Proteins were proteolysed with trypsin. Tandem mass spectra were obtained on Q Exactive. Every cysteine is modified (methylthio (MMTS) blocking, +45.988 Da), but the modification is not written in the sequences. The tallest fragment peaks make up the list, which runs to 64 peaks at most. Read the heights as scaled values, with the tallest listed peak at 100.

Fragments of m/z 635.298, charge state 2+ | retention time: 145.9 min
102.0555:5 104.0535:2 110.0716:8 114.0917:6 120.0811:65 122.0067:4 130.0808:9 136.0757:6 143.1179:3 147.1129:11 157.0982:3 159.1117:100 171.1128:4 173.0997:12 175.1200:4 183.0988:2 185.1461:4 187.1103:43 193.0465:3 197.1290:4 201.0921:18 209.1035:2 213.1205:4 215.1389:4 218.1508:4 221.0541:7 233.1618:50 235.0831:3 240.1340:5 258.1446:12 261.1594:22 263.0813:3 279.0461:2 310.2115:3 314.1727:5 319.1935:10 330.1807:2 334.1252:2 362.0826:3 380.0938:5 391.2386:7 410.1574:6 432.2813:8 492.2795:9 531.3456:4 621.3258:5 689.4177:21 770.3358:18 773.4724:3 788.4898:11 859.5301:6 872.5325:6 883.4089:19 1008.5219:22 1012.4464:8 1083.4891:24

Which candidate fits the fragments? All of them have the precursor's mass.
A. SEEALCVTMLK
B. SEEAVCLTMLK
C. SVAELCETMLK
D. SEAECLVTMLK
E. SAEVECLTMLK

The answer is C. Counting the matched b and y ions gives 3 for A, 3 for B, 10 for C, 3 for D and 4 for E.

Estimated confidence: 0.99
Matched peaks:
147.1129 y1
391.2386 y3
492.2795 y4
621.3258 y5
770.3358 y6
883.4089 y7
1012.4464 y8
1083.4891 y9
187.1103 b2
258.1446 b3
240.1340 b3-H2O
159.1117 a2
143.1179 int. VA-CO
171.1128 int. VA
279.0461 int. CE
314.1727 int. AEL
362.0826 int. CET-H2O
380.0938 int. CET
102.0555 immonium E
104.0535 immonium M